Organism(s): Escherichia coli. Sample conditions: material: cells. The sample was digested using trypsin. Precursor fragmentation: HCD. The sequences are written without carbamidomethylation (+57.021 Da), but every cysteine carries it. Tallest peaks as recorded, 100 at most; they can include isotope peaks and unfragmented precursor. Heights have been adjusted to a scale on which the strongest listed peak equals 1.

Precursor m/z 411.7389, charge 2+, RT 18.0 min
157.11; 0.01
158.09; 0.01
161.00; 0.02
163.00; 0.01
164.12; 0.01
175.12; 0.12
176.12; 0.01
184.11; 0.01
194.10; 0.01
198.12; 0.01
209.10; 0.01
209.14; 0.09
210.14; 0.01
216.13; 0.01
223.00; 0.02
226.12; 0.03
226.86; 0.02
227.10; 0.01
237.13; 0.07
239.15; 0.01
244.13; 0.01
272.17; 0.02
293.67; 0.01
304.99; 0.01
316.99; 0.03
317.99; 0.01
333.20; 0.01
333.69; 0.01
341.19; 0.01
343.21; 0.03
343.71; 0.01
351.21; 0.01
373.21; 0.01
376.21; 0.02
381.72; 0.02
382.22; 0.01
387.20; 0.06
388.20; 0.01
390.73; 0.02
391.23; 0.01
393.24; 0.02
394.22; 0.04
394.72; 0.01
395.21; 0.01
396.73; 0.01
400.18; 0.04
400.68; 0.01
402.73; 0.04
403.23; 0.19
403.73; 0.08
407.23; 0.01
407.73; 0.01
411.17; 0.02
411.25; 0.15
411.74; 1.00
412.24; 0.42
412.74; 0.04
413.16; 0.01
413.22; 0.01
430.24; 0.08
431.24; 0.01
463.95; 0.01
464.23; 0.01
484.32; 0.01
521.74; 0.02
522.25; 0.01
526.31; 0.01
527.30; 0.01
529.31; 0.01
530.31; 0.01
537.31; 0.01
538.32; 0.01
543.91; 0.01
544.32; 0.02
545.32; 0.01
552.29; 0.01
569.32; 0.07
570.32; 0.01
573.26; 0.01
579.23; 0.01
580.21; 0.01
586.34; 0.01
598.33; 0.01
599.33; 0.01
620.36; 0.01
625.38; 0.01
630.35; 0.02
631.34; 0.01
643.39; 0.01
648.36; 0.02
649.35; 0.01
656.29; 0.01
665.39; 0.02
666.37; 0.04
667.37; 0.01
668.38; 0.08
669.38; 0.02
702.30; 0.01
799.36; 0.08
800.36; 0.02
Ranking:
#1 RHGSLPR: probable, 90%
Calculated monoisotopic mass: 821.4620 Da
Matched intensity: 57%
Bond coverage: 4 of 6
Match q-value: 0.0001
Organism: Escherichia coli
Measured neutral mass: 821.463 Da
What each peak is: 157.11 y1-H2O+, 158.09 y1-NH3+, 175.12 y1+, 176.12 y1+ 13C, 272.17 y2+, 333.69 y6++, 402.73 parent-H2O++, 403.23 parent-NH3++, 403.73 parent-NH3++ 13C, 411.74 parent++, 412.24 parent++ 13C, 412.74 parent++ 13C2, 529.31 y5+, 530.31 y5+ 13C, 620.36 a6+, 630.35 b6-H2O+, 631.34 b6-NH3+, 648.36 b6+, 666.37 y6+, 667.37 y6+ 13C